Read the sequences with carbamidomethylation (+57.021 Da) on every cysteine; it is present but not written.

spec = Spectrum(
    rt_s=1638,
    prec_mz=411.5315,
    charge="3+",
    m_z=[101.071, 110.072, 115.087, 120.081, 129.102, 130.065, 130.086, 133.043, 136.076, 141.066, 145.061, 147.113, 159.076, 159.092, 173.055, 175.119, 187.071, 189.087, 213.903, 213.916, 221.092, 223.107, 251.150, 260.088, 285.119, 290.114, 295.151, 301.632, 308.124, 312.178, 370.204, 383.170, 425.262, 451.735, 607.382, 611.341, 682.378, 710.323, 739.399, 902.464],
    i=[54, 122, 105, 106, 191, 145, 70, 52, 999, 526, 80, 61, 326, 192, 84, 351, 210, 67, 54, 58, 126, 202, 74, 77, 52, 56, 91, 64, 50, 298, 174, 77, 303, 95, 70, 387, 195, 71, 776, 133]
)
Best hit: ADGSYGAWLHR
Posterior probability: 0.99
Error: -0.6 ppm
Matched intensity: 72%
Backbone bonds with an ion: 8 of 10
Residues the ladder does not order: A1-D2, G3-S4
Marked peaks: 175.119 y1, 312.178 y2, 425.262 y3, 611.341 y4, 682.378 y5, 739.399 y6, 370.204 y6++, 902.464 y7, 451.735 y7++, 187.071 b2, 295.151 y2-NH3, 159.076 a2, 145.061 internal GS, 173.055 internal DG, 221.092 internal YG, 251.150 internal LH, 260.088 internal DGS, 290.114 internal GSY-H2O, 308.124 internal GSY, 110.072 immonium H, 136.076 immonium Y, 159.092 immonium W

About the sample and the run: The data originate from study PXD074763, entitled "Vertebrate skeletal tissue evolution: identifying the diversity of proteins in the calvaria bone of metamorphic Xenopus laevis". Species: Xenopus laevis. Peptides were produced with trypsin as the protease. The instrument in this experiment was Q Exactive HF-X; ions were fragmented by HCD.